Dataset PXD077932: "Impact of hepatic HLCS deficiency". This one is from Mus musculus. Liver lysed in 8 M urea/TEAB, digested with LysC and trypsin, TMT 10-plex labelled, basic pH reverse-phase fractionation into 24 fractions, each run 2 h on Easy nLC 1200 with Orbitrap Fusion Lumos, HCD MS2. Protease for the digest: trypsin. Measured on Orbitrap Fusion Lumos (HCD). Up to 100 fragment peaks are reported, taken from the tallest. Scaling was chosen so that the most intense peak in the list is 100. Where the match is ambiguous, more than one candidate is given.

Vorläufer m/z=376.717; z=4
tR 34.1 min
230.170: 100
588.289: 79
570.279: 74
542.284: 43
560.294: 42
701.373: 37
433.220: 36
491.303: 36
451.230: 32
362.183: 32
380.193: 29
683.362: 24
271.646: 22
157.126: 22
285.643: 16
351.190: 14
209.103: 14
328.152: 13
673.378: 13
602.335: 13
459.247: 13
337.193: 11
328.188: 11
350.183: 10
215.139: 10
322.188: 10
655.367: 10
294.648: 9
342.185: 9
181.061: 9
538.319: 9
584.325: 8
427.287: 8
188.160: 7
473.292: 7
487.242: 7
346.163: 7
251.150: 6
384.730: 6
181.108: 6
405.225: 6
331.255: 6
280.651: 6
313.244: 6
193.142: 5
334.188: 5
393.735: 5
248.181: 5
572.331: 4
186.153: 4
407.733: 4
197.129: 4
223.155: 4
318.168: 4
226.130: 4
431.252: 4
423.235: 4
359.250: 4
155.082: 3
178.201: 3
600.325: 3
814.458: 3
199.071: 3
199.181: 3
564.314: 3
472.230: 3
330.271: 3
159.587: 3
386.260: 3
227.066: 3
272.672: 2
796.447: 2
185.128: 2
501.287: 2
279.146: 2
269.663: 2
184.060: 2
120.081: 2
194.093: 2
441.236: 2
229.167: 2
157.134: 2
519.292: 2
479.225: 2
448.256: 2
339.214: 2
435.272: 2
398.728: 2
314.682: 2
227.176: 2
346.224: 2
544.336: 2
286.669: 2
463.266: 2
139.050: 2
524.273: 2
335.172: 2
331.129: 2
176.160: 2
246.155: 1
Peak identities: 230.170 tag ion | 588.289 b5 | 570.279 b5-H2O | 560.294 a5 | 701.373 b6 | 433.220 b4-H2O | 491.303 y2 | 451.230 b4 | 362.183 b3-H2O | 380.193 b3 | 683.362 b6-H2O | 285.643 b5-H2O^2+ | 351.190 b6^2+ | 209.103 internal HA | 673.378 y4-NH3 | 602.335 y3-NH3 | 459.247 internal LHAH | 337.193 y4-NH3^2+ | 215.139 a2 | 322.188 internal LHA | 294.648 b5^2+ | 342.185 b6-H2O^2+ | 473.292 y2-H2O | 346.163 internal HAH | 251.150 internal LH | 181.108 internal HA-CO | 393.735 y5-NH3^2+ | 407.733 b7^2+ | 223.155 internal LH-CO | 423.235 a4 | 359.250 y1-NH3 | 814.458 b7 | 199.181 internal LL-CO | 796.447 b7-H2O | 185.128 internal LA | 157.134 internal LA-CO | 435.272 internal AHLL | 398.728 b7-H2O^2+ | 227.176 internal LL | 246.155 y2^2+
Hits:
1. ELHAHLLAQDK(tmt), 0.99
PTMs: a TMT 6/10/11-plex tag on K11
Source protein: Carnitine O-palmitoyltransferase 2, mitochondrial (Cpt2, P52825)
Taxon: Mus musculus
Precursor neutral mass: 1502.839 Da
Residues whose order the peaks leave open: E1-H3, A8-Q9, D10-K11